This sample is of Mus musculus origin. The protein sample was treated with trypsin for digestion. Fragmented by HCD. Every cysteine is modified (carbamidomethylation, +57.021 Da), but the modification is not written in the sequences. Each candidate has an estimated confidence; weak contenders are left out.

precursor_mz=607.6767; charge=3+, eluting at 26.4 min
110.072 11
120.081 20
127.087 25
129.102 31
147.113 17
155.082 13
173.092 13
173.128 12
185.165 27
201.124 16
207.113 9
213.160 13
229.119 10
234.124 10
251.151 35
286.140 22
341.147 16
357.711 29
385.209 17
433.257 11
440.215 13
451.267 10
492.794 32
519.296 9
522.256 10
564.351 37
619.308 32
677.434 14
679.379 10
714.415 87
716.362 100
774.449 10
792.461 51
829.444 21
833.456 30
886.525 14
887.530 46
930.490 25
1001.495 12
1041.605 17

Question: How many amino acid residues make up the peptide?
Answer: It contains 16 residues.

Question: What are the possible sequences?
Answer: LHTVLLDVTDPENVKK
Est. probability: 0.99

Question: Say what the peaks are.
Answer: 110.072 -> Imm-H, 129.102 -> y1-H2O, 147.113 -> y1, 251.151 -> b2, 341.147 -> int. PEN, 357.711 -> y6^2, 433.257 -> b4-H2O, 440.215 -> int. PENV, 451.267 -> b4, 564.351 -> b5, 677.434 -> b6, 714.415 -> y6, 774.449 -> b7-H2O, 792.461 -> b7, 829.444 -> y7, 930.490 -> y8

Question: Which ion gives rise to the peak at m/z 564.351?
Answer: m/z: 564.351 | Ion: b5 | Description: the first 5 residues (LHTVL), charge 1+

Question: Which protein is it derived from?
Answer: Dehydrogenase/reductase SDR family member 9 (Dhrs9, Q58NB6), residues 77 to 92.